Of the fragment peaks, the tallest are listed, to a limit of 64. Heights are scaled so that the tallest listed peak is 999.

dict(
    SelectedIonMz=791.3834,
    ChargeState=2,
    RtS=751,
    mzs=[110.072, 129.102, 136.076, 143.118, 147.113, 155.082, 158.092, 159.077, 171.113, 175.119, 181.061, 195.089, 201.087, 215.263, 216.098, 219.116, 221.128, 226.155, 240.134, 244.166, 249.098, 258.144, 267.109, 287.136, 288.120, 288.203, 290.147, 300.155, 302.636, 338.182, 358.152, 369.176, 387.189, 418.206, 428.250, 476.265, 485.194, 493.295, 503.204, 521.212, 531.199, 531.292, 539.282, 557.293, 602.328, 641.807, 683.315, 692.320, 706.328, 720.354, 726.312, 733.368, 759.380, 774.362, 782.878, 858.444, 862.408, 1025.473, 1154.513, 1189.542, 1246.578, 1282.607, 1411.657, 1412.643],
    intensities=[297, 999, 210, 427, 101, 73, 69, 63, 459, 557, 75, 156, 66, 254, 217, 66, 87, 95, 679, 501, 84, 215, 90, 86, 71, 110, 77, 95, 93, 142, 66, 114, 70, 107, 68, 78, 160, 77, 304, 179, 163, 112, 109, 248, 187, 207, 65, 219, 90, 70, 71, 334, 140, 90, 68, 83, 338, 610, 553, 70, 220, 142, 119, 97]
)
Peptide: AVEKEYEMALQDR
Est. probability: 0.99
Molecular formula: C67H108N18O24S
Calculated monoisotopic mass: 1580.7505 Da
Error: +1.1 ppm
Share of listed intensity explained: 52%
Cleavages seen: 11 of 12
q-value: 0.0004
Stretches of unproven order: A1-V2
Assignments:
136.076  imm(Y)
143.118  a(2)
158.092  y(1)-NH3
171.113  b(2)
175.119  y(1)
240.134  EK-H2O internal
258.144  EK internal
290.147  y(2)
300.155  b(3)
369.176  EKE-H2O internal
387.189  EKE internal
418.206  y(3)
428.250  b(4)
531.292  y(4)
539.282  b(5)-H2O
557.293  b(5)
602.328  y(5)
641.807  y(10)²⁺
706.328  y(11)²⁺
720.354  b(6)
733.368  y(6)
782.878  prec-NH3²⁺
862.408  y(7)
1025.473  y(8)
1154.513  y(9)
1282.607  y(10)
1411.657  y(11)

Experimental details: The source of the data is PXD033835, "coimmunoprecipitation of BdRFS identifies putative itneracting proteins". Species of origin: Brachypodium distachyon. Sample details: material: leaf; health: healthy; extract: co-immunoprecipitation eluate, in-gel trypsin digest. The digest was prepared with trypsin. MS2 spectra: HCD, acquired on Q Exactive HF.